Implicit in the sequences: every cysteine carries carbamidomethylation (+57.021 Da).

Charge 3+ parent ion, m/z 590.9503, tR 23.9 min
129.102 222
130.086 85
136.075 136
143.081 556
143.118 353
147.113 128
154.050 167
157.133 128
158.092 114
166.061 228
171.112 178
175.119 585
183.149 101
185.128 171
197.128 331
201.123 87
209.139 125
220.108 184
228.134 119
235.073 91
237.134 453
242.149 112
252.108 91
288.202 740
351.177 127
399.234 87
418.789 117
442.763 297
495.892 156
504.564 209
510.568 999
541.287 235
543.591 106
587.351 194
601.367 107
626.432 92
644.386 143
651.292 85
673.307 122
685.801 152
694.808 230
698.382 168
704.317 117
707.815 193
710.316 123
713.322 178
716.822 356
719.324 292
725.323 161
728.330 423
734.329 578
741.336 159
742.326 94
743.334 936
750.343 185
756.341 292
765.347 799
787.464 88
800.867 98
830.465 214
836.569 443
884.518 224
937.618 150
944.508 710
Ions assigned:
175.12 y1 +R
288.20 y2 +L
587.35 y5 +AVE
673.31 y13^2
716.82 y14^2 +S
765.35 y15^2 +P
510.57 y15^3
543.59 y16^3 +V
143.08 b2 +AA
242.15 b3 +V
158.09 y1-NH3
399.23 y3-H2O
707.82 y14-H2O^2
756.34 y15-H2O^2
Suggested sequence: AAVPSGASTGAFEAVELR and a calcium ion in place of two protons (+37.947 Da), position not fixed by the fragments - 40%
Precursor neutral mass: 1769.829 Da

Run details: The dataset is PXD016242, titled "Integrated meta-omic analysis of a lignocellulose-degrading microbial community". Digestion: trypsin. MS2 spectra: HCD, acquired on Q Exactive.